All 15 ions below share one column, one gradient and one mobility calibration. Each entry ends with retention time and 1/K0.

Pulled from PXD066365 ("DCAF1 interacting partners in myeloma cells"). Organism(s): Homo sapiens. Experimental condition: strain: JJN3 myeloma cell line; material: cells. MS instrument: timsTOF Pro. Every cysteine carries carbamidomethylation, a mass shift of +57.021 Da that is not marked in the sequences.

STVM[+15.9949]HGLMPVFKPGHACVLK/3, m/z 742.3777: 98.7 min, 1/K0 0.988
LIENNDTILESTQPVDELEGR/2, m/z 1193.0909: 90.9 min, 1/K0 1.246
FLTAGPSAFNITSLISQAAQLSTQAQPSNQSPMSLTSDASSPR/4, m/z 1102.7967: 115.8 min, 1/K0 1.124
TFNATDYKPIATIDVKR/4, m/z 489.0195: 67.3 min, 1/K0 0.799
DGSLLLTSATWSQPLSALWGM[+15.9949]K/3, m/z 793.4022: 114.1 min, 1/K0 1.036
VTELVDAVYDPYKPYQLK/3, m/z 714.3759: 89.4 min, 1/K0 0.982
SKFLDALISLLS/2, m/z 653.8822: 117.8 min, 1/K0 0.970
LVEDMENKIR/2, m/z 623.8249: 48.4 min, 1/K0 0.947
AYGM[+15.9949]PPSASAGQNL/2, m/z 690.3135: 57.0 min, 1/K0 0.942
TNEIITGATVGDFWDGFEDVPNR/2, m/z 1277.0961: 107.0 min, 1/K0 1.294
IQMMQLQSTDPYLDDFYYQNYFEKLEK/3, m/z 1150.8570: 108.0 min, 1/K0 1.134
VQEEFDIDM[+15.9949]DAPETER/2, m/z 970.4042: 69.0 min, 1/K0 1.115
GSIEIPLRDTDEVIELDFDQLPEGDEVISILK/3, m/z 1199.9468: 114.5 min, 1/K0 1.158
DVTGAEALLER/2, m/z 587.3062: 74.0 min, 1/K0 0.879
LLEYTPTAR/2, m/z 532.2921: 52.4 min, 1/K0 0.853